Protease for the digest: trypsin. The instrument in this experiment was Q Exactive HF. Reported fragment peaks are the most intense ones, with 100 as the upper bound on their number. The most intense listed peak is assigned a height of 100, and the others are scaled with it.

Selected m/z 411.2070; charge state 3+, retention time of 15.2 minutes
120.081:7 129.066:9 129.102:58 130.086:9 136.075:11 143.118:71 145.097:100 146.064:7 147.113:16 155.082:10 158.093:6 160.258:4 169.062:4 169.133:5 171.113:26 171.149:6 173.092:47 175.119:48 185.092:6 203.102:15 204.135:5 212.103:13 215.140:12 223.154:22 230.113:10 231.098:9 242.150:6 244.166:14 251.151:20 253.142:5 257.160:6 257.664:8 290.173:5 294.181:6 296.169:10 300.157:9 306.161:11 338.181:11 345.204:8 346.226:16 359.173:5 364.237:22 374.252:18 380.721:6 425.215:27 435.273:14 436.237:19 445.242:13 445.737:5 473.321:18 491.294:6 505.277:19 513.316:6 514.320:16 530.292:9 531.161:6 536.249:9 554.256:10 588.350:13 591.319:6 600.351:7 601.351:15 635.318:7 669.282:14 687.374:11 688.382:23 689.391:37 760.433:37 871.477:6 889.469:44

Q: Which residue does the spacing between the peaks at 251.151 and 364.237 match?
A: Delta = 113.086; match: leucine or isoleucine (L/I) (residue mass 113.084).

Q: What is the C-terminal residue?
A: The residue is arginine (R).

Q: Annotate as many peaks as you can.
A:
- y1, 175.119
- y2, 338.181
- y3, 425.215
- y4, 554.256
- y5, 669.282
- b2, 251.151
- b3, 364.237
- b4, 435.273
- y1-17, 158.093
- y4-18, 536.249
- b3-18, 346.226
- a2, 223.154
- imm. Y, 136.075

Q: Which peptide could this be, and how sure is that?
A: HIIAQDESYR (99%)